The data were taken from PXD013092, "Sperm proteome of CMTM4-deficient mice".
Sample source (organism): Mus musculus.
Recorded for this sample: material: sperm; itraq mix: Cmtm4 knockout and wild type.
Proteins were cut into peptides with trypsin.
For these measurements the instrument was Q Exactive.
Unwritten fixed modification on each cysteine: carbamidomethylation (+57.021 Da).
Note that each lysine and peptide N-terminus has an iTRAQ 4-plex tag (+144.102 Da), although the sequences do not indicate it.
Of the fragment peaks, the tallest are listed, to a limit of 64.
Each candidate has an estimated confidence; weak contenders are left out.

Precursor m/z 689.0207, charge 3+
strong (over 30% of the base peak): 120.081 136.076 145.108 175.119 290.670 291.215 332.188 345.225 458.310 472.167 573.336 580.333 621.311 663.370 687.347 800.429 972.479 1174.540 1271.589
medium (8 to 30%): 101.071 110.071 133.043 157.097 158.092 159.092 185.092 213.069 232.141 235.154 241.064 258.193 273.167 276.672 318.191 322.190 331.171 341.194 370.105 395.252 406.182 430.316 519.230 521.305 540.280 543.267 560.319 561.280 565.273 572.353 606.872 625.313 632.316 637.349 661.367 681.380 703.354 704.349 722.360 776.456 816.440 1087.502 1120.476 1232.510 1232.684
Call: IHGQTIPSDGDIFTYTR (99%)
Monoisotopic mass: 2064.0398 Da
Backbone bonds with an ion: 12 of 16
Protein: Aldehyde dehydrogenase 1A1 (Aldh1a1, P24549)
Taxon: Mus musculus
Annotation: 663.370 is b5-H2O, 175.119 is y1, 332.188 is b5-H2O^2+, 1271.589 is y11, 972.479 is y8, 800.429 is y6, 687.347 is y5, 145.108 is whole tag, 580.333 is b4, 1174.540 is y10, 136.076 is immonium Y, 290.670 is b4^2+, 472.167 is PSDGD internal, 120.081 is immonium F, 1087.502 is y9, 681.380 is b5, 540.280 is y4, 185.092 is PS internal, 157.097 is PS-CO internal, 395.252 is b2, 101.071 is immonium Q, 110.071 is immonium H, 258.193 is b1, 341.194 is b5^2+, 158.092 is y1-NH3, 776.456 is b6-H2O